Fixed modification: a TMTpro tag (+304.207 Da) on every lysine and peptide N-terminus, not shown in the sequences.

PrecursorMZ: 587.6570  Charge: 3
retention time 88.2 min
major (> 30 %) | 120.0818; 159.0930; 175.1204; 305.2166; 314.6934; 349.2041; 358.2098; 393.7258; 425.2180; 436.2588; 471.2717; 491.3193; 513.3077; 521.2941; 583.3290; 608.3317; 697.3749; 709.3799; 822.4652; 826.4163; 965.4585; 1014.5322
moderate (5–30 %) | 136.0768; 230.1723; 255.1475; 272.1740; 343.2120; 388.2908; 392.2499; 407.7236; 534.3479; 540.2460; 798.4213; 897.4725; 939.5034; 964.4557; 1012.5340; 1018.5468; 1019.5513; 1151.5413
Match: MFNELLTHQAPR
Confidence: 0.99
Could also be: none
Elemental formula: C72[13C]7H126N20[15N]2O21S
Mass error: +7.2 ppm
Explained intensity: 52%
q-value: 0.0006
Peak assignments: immonium F at 120.08; y1 at 175.12; y2-17 at 255.15; y2 at 272.17; tag ion at 305.22; y3 at 343.21; b1 at 436.26; y4 at 471.27; b2 at 583.33; y5 at 608.33; b3 at 697.37; y6 at 709.38; a4 at 798.42; y7 at 822.47; b4 at 826.42; b5 at 939.50

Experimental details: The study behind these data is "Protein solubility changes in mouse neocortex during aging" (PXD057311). The sample analysed here came from Mus musculus. Experimental condition: run type: fraction series; material: neocortex; fraction: basic pH fraction 20. Proteolysis: trypsin. Fragmentation was carried out by HCD, with Orbitrap Exploris 480 as the instrument.